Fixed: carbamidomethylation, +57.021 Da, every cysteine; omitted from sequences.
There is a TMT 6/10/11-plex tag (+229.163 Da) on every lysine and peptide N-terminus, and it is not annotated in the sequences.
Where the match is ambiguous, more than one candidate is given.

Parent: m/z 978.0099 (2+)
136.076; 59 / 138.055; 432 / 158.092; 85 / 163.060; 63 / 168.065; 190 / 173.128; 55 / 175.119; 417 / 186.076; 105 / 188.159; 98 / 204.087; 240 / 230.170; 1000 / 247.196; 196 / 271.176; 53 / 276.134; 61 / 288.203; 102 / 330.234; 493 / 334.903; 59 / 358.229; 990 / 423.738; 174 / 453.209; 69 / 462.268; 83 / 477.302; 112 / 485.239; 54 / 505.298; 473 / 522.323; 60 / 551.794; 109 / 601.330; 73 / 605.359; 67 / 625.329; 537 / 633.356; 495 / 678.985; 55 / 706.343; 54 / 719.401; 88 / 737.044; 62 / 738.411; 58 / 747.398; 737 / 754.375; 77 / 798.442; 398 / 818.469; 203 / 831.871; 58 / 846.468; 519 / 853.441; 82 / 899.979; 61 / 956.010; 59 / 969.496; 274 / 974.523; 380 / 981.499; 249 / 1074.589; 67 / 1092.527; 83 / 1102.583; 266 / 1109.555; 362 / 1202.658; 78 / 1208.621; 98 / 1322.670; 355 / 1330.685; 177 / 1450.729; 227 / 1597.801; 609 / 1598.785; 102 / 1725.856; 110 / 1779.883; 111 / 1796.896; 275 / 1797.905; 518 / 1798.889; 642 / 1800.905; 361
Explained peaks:
y1	175.119
y2	288.203
y4	462.268
y5	625.329
y6	754.375
y7	853.441
y8	981.499
y9	1109.555
y10	1208.621
y11	1322.670
y12	1450.729
y13	1597.801
b1	358.229
b2	505.298
b3	633.356
b4	747.398
b5	846.468
b6	974.523
b7	1102.583
b9	1330.685
y1-NH3	158.092
y2-NH3	271.176
y9-NH3	1092.527
a1	330.234
a2	477.302
a3	605.359
a4	719.401
a5	818.469
a7	1074.589
precursor-NH3++	969.496
internal FQ	276.134
internal QQVE	485.239
immonium Y	136.076
intact tag	230.170
Match: QFQNVQQVEYSSIR, probability 0.99
Formula: C83[13C]4H136N23[15N]O27 | Bonds covered: 12 of 13 | Organism: Homo sapiens | Measured neutral mass: 1954.005 Da | Order not fixed by the main ion series: none

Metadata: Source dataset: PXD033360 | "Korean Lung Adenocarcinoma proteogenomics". The sample was prepared from Homo sapiens. Sample details: material: lung tissue; clinical group: never-smoker lung adenocarcinoma without EGFR or ALK alteration; extract: tryptic peptides, high-pH reversed-phase fraction, global proteome; fraction: 10. Peptides were generated by digestion with trypsin. Spectra from Q Exactive, fragmentation method HCD.